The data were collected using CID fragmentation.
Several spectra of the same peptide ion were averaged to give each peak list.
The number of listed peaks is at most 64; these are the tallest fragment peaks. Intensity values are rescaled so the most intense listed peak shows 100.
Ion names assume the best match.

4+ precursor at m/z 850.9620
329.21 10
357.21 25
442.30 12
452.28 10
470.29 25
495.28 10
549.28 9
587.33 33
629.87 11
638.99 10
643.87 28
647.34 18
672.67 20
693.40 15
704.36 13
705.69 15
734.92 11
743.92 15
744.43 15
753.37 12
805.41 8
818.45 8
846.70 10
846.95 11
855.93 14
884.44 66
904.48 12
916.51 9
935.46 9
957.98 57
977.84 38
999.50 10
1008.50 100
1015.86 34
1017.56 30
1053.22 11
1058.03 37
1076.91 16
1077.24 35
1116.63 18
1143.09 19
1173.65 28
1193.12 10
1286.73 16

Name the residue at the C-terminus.
K, that is, lysine.

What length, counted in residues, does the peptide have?
32 residues in total.

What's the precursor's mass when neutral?
Result 3399.819 Da; calc: (m/z − 1.00728) × 4.

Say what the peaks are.
mz,ion
329.21,y_3-H2O
357.21,b_4
442.30,a_5
452.28,b_5-H2O
470.29,b_5
549.28,y_5
587.33,b_12++
638.99,y_17+++
643.87,b_13++
647.34,int PEHALV
672.67,y_18+++
693.40,b_14++
705.69,y_19+++
734.92,b_15-H2O++
743.92,b_15++
744.43,b_15++ M+1
753.37,y_7
805.41,y_14++
846.70,parent-NH3++++
846.95,parent-NH3++++ M+1
855.93,y_15++
884.44,y_16++
904.48,b_9
957.98,y_17++
977.84,y_27+++
999.50,y_18-H2O++
1008.50,y_18++
1017.56,b_10
1053.22,y_29+++
1058.03,y_19++
1076.91,y_30+++
1077.24,y_30+++ M+1
1116.63,b_11
1143.09,y_21++
1173.65,b_12
1286.73,b_13

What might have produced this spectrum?
ATALLPEHALVGLVTFGTQVHLHELGFSDLSK
Reliability: 0.99

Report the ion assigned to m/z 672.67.
The peak at m/z 672.67 comes from y_18+++, that is, the last 18 residues (TFGTQVHLHELGFSDLSK), charge 3+.

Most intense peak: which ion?
m/z 1008.50 is y_18++: the last 18 residues (TFGTQVHLHELGFSDLSK), charge 2+.